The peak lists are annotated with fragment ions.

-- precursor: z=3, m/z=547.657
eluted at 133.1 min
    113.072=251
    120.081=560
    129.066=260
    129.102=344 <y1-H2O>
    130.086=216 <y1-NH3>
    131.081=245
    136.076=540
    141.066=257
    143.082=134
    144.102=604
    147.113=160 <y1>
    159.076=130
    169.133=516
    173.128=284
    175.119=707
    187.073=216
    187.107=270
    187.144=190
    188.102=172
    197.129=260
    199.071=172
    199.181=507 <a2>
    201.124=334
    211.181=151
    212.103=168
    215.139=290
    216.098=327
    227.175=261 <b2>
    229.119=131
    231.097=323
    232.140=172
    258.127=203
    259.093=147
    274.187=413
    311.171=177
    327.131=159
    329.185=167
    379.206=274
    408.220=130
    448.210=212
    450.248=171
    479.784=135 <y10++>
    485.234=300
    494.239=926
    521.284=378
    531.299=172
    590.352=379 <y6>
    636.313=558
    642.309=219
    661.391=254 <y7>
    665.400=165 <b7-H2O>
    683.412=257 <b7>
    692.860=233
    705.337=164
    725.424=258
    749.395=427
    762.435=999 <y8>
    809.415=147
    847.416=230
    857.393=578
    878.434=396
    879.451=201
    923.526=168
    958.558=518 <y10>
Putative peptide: LLGATVQPVTAGTATLK, probability 0.90
Modifications: none
Share of listed intensity explained: 22%
Backbone bonds with an ion: 6 of 16
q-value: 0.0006
Observed mass: 1639.949 Da
Residues the ladder does not order: G3-Q7, P8-V9, G12-L16

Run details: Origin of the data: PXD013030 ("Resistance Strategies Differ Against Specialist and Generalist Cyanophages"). Conditions of this sample: organism: Synechococcus; treatment: cyanophage infection. Cleaved with trypsin. Acquisition: HCD on Q Exactive.